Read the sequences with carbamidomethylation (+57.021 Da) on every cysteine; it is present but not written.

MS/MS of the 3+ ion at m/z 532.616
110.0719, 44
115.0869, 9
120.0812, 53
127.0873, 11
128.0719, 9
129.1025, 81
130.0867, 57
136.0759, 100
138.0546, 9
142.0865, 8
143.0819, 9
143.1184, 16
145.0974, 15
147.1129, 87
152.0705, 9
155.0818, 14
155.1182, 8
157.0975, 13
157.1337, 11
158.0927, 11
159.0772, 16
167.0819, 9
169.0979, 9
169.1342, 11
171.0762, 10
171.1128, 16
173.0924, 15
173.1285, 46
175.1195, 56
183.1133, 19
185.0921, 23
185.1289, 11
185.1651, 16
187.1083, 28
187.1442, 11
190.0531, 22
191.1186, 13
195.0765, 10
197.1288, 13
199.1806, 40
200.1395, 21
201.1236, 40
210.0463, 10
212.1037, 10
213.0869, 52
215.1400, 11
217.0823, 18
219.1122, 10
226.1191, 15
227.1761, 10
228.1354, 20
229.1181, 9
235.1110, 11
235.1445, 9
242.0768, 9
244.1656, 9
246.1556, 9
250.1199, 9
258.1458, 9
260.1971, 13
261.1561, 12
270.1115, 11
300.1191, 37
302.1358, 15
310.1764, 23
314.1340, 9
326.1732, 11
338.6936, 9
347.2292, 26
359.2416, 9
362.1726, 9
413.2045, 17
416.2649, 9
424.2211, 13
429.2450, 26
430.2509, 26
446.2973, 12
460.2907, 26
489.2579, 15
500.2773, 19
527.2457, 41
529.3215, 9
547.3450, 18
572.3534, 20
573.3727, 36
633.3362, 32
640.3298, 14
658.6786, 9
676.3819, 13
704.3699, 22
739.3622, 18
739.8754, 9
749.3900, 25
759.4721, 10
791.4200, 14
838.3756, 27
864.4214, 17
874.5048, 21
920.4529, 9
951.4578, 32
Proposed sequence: VYRVDATDETVSLK (confidence 99%)
Modified residues: none; Theoretical neutral mass: 1594.8203 Da; Intensity explained: 26%; Bond coverage: 9 of 13; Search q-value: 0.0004; Protein: Calx-beta domain-containing protein (ncx-3, G5ECW0); Species: Caenorhabditis elegans; Order not shown by the fragments: V1-D5
Fragment matches: y1-H2O = 129.1025, y1-NH3 = 130.0867, imm. Y = 136.0759, y1 = 147.1129, y4-NH3^2 = 215.1400, a2 = 235.1445, y2 = 260.1971, y6^2 = 338.6936, y3 = 347.2292, y4 = 446.2973, y5 = 547.3450, b5 = 633.3362, y6 = 676.3819, b6 = 704.3699, y13-H2O^2 = 739.8754, y7 = 791.4200, b8 = 920.4529

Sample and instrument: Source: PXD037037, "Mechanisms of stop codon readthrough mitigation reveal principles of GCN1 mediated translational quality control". Species in the dataset: Caenorhabditis elegans and Homo sapiens. The enzyme used for digestion was trypsin. Tandem mass spectra were obtained on Q Exactive HF by means of HCD fragmentation.